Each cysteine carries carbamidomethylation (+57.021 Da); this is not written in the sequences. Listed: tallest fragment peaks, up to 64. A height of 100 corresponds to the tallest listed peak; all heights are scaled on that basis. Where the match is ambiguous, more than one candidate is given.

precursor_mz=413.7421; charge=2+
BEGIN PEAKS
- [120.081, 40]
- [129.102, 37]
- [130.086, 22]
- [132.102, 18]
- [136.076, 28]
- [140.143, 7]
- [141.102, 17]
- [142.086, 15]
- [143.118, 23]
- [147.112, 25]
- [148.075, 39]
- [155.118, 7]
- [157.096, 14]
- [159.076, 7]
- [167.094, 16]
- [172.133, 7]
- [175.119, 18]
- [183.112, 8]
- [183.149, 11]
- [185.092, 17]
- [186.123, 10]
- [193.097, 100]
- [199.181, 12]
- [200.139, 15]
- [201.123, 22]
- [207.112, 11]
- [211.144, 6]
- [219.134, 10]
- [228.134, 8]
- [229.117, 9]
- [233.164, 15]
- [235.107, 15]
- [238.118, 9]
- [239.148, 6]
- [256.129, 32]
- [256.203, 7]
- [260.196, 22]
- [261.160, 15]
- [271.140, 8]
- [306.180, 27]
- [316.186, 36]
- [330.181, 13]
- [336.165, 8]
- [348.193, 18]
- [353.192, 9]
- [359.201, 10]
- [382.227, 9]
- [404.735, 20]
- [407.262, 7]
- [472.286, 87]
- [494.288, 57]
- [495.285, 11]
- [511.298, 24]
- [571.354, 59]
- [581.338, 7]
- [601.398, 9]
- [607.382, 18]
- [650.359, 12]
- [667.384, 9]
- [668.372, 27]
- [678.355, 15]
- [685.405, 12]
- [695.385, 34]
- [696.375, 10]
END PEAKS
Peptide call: [Formyl]-LNVRPSI
Match probability: 0.90
Modified residues: formylation on the N-terminus; Molecular formula: C36H63N11O11; Intensity explained: 35%; Cleavages seen: 6 of 6; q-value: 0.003; Neutral mass: 825.470 Da; Order taken from the database: none
Annotation: 132.102 y_1, 219.134 y_2, 316.186 y_3, 472.286 y_4, 571.354 y_5, 142.086 b_1, 256.129 b_2, 511.298 b_4, 695.385 b_6, 348.193 b_6++, 201.123 y_2-H2O, 667.384 y_6-H2O, 668.372 y_6-NH3, 238.118 b_2-H2O, 678.355 b_6-NH3, 228.134 a_2, 404.735 precursor-H2O++

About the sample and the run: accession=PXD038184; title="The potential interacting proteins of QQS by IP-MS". Biological source: Arabidopsis thaliana. Sample details: material: anthers; time: flower stage 12-15; extract: immunoprecipitate. Proteins were cut into peptides with trypsin. Fragmentation was carried out by HCD, with LTQ as the instrument.